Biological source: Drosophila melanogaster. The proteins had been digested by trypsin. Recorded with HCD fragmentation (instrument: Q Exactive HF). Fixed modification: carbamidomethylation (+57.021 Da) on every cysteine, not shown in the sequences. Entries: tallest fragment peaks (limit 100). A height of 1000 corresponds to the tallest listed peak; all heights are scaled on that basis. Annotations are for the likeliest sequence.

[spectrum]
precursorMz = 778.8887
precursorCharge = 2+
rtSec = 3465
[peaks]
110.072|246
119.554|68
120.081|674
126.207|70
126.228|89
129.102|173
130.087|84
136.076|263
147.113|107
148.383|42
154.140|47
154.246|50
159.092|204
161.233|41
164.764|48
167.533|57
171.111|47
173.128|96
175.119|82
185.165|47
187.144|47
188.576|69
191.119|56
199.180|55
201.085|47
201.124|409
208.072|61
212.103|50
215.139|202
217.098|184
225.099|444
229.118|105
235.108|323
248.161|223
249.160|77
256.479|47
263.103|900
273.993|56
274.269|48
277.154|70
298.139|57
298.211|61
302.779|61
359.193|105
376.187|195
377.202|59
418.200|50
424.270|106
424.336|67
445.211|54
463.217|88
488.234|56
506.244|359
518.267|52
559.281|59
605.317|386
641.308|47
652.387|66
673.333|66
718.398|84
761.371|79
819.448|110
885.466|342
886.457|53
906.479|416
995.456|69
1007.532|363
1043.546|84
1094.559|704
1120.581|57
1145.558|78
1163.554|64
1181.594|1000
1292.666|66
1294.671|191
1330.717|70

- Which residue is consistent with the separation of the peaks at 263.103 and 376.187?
  Here the gap is 113.084, a match for leucine or isoleucine (L/I) with its residue mass of 113.084.

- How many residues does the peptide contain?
  Residue count: 14.

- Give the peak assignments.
  147.113 [y1 +K], 248.161 [y2 +T], 377.202 [y3 +E], 506.244 [y4 +E], 605.317 [y5 +V], 718.398 [y6 +I], 819.448 [y7 +T], 906.479 [y8 +S], 1007.532 [y9 +T], 1094.559 [y10 +S], 1181.594 [y11 +S], 1294.671 [y12 +I], 263.103 [b2 +FD], 376.187 [b3 +I], 463.217 [b4 +S], 129.102 [y1-H2O], 130.087 [y1-NH3], 359.193 [y3-H2O], 488.234 [y4-H2O], 445.211 [b4-H2O], 235.108 [a2], 173.128 [internal IS-CO], 187.144 [internal TI-CO], 201.124 [internal IS], 215.139 [internal TI], 229.118 [internal DI], 120.081 [immonium F]

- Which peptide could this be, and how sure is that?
  FDISSTSTIVEETK (near certain)

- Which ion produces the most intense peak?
  Ion y11 is the peak at m/z 1181.594: the last 11 residues (SSTSTIVEETK), charge 1+.